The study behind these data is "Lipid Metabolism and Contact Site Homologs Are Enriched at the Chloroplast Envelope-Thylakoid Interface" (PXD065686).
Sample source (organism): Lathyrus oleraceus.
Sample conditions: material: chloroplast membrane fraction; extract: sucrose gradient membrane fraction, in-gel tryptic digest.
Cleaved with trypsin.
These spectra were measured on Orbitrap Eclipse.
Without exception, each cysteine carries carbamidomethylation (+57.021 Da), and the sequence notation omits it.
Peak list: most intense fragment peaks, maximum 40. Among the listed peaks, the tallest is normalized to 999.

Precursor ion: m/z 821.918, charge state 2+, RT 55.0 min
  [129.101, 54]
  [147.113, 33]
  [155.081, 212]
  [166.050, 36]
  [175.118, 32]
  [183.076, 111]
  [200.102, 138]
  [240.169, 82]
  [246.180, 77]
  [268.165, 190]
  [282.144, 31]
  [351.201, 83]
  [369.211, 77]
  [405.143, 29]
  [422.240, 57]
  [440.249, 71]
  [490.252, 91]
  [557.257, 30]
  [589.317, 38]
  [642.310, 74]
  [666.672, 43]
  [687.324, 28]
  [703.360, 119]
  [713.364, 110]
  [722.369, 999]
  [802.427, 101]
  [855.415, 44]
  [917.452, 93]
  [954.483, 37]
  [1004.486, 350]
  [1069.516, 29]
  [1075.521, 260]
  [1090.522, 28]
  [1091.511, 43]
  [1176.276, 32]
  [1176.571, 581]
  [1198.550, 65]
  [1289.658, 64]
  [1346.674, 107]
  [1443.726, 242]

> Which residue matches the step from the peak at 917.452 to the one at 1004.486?
Observed 87.034, residue mass 87.032, matched to serine (S).

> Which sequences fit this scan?
1. AQPGITASDVNVDEVK (confidence 0.99)

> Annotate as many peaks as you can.
722.369 y14^2, 1176.571 y11, 1004.486 y9, 1075.521 y10, 1443.726 y14, 155.081 PG internal, 268.165 PGI internal, 200.102 b2, 703.360 y6, 183.076 b2-17, 713.364 y14-18^2, 1346.674 y13, 802.427 y7, 917.452 y8, 490.252 y4, 369.211 PGIT internal, 246.180 y2, 440.249 PGITA internal, 1289.658 y12, 129.101 y1-18, 589.317 y5, 147.113 y1

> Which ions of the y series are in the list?
y1, y2, y4, y5, y6, y7, y8, y9, y10, y11, y12, y13 and y14.

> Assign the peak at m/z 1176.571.
The ion observed at m/z 1176.571 is y11. It represents the last 11 residues (TASDVNVDEVK), charge 1+.

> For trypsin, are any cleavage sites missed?
The peptide contains none.